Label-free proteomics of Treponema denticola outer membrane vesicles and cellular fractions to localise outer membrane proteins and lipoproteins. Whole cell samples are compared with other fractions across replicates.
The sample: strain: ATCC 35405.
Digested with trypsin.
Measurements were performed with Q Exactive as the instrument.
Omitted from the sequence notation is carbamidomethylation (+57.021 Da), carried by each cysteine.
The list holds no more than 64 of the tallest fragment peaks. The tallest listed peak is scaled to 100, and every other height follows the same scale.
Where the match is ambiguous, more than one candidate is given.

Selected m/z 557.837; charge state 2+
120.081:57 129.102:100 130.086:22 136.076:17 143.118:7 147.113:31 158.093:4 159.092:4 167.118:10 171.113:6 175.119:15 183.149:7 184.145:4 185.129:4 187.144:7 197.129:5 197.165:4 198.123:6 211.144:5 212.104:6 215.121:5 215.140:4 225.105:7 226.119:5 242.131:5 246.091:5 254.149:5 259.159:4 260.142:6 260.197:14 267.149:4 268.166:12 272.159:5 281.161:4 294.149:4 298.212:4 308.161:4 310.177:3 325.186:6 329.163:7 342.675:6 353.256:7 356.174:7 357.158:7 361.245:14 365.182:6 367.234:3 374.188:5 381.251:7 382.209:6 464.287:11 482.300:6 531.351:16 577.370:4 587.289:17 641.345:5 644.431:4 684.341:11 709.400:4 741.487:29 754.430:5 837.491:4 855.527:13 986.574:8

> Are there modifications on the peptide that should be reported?
No reportable modification.

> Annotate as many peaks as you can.
147.11 → y1 +K
260.20 → y2 +L
361.25 → y3 +T
531.35 → y5 +GL
644.43 → y6 +L
741.49 → y7 +P
855.53 → y8 +N
986.57 → y9 +M
260.14 → b2 +KM
374.19 → b3 +N
641.35 → b6 +PLG
754.43 → b7 +L
129.10 → y1-H2O
130.09 → y1-NH3
242.13 → b2-H2O
356.17 → b3-H2O
357.16 → b3-NH3
254.15 → internal GLT-H2O
268.17 → internal PLG
272.16 → internal GLT
325.19 → internal NPL
381.25 → internal PLGL
382.21 → internal NPLG
482.30 → internal PLGLT

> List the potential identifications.
KMNPLGLTLK
How sure: 99%
Lower-ranked matches: nothing close